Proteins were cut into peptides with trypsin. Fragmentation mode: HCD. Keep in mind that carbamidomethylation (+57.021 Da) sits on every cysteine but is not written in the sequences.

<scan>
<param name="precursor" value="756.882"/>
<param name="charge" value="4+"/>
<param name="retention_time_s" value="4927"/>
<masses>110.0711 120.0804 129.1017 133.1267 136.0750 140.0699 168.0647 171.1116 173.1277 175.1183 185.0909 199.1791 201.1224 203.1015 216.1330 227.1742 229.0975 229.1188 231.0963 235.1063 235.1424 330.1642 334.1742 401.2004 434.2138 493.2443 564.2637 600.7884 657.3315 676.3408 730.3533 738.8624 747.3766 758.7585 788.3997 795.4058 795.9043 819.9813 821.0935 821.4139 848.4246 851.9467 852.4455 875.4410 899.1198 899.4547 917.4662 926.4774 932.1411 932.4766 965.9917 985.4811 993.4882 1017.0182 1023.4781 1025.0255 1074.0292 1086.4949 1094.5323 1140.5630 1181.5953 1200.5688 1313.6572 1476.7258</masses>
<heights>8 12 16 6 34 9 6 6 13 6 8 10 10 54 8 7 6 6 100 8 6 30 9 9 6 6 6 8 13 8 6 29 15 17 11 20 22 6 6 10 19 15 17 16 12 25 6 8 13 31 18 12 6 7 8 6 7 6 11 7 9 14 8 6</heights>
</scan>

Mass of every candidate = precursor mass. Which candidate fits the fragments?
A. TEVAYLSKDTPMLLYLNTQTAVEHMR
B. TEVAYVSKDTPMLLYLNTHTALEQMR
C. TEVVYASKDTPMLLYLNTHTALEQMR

Candidate B.

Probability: 99%
Ion assignments: 110.0711 immonium H | 136.0750 immonium Y | 171.1116 internal VA | 175.1183 y1 | 199.1791 internal LL-CO | 201.1224 internal EV-CO | 203.1015 a2 | 216.1330 internal SK | 227.1742 internal LL | 229.0975 internal PM | 229.1188 internal EV | 231.0963 b2 | 235.1063 internal AY | 330.1642 b3 | 334.1742 internal VAY | 401.2004 b4 | 434.2138 y3 | 493.2443 y8 2+ | 564.2637 b5 | 600.7884 y10 2+ | 657.3315 y11 2+ | 676.3408 y5 | 730.3533 y6-NH3 | 738.8624 y12 2+ | 747.3766 y6 | 795.4058 y13 2+ | 795.9043 y13 2+ M+1 | 821.0935 y21 3+ | 821.4139 b22 3+ | 848.4246 y7 | 851.9467 y14 2+ | 852.4455 y14 2+ M+1 | 875.4410 y22 3+ | 899.1198 y23 3+ | 899.4547 y23 3+ M+1 | 917.4662 y15 2+ | 932.1411 y24 3+ | 932.4766 y24 3+ M+1 | 965.9917 y16 2+ | 985.4811 y8 | 993.4882 b9 | 1074.0292 y18 2+ | 1094.5323 b10 | 1181.5953 y20 2+ | 1200.5688 y10 | 1313.6572 y11 | 1476.7258 y12